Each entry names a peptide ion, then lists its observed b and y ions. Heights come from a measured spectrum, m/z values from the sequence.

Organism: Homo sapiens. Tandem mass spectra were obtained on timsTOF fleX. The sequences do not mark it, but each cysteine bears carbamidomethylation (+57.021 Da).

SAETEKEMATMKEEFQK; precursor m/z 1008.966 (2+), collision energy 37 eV
551.282 ... 100 y4 | 939.460 ... 84 y7 | 1078.472 ... 40 b10 | 1209.513 ... 69 b11 | 1466.650 ... 44 b13

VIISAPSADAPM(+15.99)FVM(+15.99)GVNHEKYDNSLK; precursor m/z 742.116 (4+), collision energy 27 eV
213.160 ... 67 b2 | 326.244 ... 48 b3 | 413.276 ... 20 b4 | 484.313 ... 28 b5 | 668.398 ... 49 b7 | 702.349 ... 46 y12^2+ | 775.867 ... 36 y13^2+ | 925.499 ... 43 b10 |
972.453 ... 49 y16^2+ | 996.500 ... 31 y8 | 1020.979 ... 100 y17^2+ | 1056.498 ... 30 y18^2+ | 1169.587 ... 16 b12 | 1193.046 ... 17 y21^2+ | 1241.573 ... 50 y22^2+

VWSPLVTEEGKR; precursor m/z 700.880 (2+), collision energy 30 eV
286.155 ... 44 b2 | 373.187 ... 60 b3 | 489.278 ... 28 y4 | 583.324 ... 100 b5 | 719.368 ... 69 y6 | 818.437 ... 62 y7 | 931.521 ... 69 y8 | 1028.573 ... 55 y9 |
1115.605 ... 70 y10

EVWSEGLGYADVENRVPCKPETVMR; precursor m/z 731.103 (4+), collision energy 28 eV
405.228 ... 62 y3 | 415.198 ... 58 b3 | 502.230 ... 7 b4 | 631.272 ... 49 b5 | 635.318 ... 38 y5 | 688.294 ... 28 b6 | 732.371 ... 16 y6 | 801.378 ... 32 b7 |
808.406 ... 72 y13^2+ | 857.940 ... 35 y14^2+ | 915.453 ... 47 y15^2+ | 950.972 ... 100 y16^2+ | 951.455 ... 54 b17^2+ | 1032.504 ... 33 y17^2+ | 1061.014 ... 62 y18^2+ | 1117.549 ... 40 y9 |
1146.067 ... 61 y20^2+

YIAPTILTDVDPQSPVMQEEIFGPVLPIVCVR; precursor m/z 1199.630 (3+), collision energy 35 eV
434.218 ... 59 y3 | 526.818 ... 100 y9^2+ | 533.286 ... 80 y4 | 546.292 ... 80 b5 | 628.863 ... 56 y11^2+ | 646.370 ... 47 y5 | 659.376 ... 88 b6 | 685.405 ... 99 y12^2+ |
743.423 ... 70 y6 | 856.507 ... 54 y7 | 1052.629 ... 37 y9 | 1087.603 ... 26 b10 | 1109.650 ... 35 y10 | 1202.630 ... 10 b11 | 1256.718 ... 55 y11 | 1427.742 ... 62 b13

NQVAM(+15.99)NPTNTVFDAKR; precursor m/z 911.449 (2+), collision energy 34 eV
342.177 ... 79 b3 | 374.251 ... 100 y3 | 413.214 ... 59 b4 | 636.346 ... 81 y5 | 836.462 ... 80 y7 | 1051.553 ... 35 y9 | 1148.606 ... 45 y10 | 1262.649 ... 49 y11

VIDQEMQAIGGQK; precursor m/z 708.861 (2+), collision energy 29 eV
328.187 ... 95 b3 | 332.193 ... 85 y3 | 389.214 ... 69 y4 | 456.245 ... 84 b4 | 502.298 ... 65 y5 | 573.336 ... 76 y6 | 585.288 ... 100 b5 | 701.394 ... 88 y7 |
716.328 ... 61 b6 | 832.435 ... 76 y8 | 844.387 ... 40 b7 | 915.424 ... 44 b8 | 961.477 ... 77 y9 | 1028.508 ... 43 b9 | 1085.530 ... 71 b10 | 1089.536 ... 73 y10 |
1204.563 ... 60 y11 | 1270.610 ... 44 b12